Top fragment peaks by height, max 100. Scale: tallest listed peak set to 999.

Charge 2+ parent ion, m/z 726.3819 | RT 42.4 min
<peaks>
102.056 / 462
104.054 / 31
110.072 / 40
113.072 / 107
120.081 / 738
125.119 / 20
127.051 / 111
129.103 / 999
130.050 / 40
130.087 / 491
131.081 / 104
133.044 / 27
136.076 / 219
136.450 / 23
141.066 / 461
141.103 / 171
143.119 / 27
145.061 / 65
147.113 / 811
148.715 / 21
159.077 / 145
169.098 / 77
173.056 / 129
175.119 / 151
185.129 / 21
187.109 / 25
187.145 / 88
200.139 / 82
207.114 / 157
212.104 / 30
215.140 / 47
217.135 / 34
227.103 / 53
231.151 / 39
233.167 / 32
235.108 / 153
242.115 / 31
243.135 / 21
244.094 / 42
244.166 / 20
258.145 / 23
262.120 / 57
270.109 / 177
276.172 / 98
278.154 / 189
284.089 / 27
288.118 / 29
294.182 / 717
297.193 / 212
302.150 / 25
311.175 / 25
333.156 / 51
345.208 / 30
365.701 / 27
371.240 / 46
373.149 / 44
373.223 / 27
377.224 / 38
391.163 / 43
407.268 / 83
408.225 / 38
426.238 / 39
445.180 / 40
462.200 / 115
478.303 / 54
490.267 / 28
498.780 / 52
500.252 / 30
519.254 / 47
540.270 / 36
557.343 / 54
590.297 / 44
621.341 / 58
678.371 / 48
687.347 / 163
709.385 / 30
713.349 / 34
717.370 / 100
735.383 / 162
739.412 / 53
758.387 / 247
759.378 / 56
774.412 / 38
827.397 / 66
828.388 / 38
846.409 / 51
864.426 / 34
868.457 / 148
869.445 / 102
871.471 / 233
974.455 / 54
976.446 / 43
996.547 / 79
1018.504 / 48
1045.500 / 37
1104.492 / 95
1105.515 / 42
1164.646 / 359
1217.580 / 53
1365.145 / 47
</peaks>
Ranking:
- GTEPAKENFAIFK [near certain]
Modifications: none
Molecular formula: C67H102N16O20
Explained intensity: 67%
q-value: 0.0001
From protein: Deacetylase PdaC domain-containing protein (HMPREF9195_01184, A0AA87NS56)
Measured neutral mass: 1450.749 Da
Order not shown by the fragments: G1-T2, P4-A5
Assigned peaks: y1-18 = 129.103, y1 = 147.113, imm F = 120.081, y2 = 294.182, y1-17 = 130.087, imm E = 102.056, b2-18 = 141.066, y10 = 1164.646, internal PAK = 297.193, b3-18 = 270.109, internal PA-28 = 141.103, internal PAKENF = 687.347, y7 = 868.457, b2 = 159.077, internal ENFA = 462.200, a2 = 131.081, p-18(2+) = 717.370, y2-18 = 276.172, y3 = 407.268, internal AK = 200.139, y8 = 996.547, internal PA = 169.098, b8 = 827.397, internal NF = 262.120, y4 = 478.303, b9 = 974.455, internal EP = 227.103, y6 = 739.412, y8(2+) = 498.780, internal NFA = 333.156, internal KENF = 519.254, internal ENF-18 = 373.149, internal ENF = 391.163, internal EN = 244.094, internal EPAK = 426.238, b10 = 1045.500, b7 = 713.349, b3 = 288.118, y8-17(2+) = 490.267, internal KE = 258.145, internal AI = 185.129

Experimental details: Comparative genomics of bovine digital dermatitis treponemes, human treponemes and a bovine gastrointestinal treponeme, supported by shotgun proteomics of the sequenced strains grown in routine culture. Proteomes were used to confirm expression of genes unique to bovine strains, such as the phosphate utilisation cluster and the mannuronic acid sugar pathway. Proteolysis: trypsin. Mass spectrometer used: Q Exactive.